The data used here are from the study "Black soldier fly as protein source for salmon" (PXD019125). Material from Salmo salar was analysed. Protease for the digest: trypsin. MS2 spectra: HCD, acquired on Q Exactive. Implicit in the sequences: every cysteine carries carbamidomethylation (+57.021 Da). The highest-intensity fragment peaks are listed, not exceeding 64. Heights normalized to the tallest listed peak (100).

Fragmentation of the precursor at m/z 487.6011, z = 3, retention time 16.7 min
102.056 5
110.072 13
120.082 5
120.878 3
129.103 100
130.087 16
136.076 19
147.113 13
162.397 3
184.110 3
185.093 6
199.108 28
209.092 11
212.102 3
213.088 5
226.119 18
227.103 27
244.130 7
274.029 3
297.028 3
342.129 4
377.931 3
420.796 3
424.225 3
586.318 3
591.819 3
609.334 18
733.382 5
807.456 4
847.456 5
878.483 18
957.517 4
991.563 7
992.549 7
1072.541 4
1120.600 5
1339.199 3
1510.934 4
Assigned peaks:
147.113 → y1 +K
424.225 → y3 +YN
807.456 → y6 +NRI
878.483 → y7 +A
991.563 → y8 +L
1120.600 → y9 +E
609.334 → y10(2+) +P
244.130 → b2 +KD
129.103 → y1-H2O
130.087 → y1-NH3
226.119 → b2-H2O
227.103 → b2-NH3
591.819 → b10-H2O(2+)
185.093 → internal-DP-CO
213.088 → internal-DP
342.129 → internal-DPE
102.056 → imm E
136.076 → imm Y
Rank 1: KDPELANRIYNK
Match probability: 99%
Mods: none
Theoretical neutral mass: 1459.7783 Da
Precursor mass error: +2.1 ppm
Cleavages seen: 7 of 11
Neutral mass: 1459.781 Da
Residues the ladder does not order: K1-D2, N7-I9, Y10-N11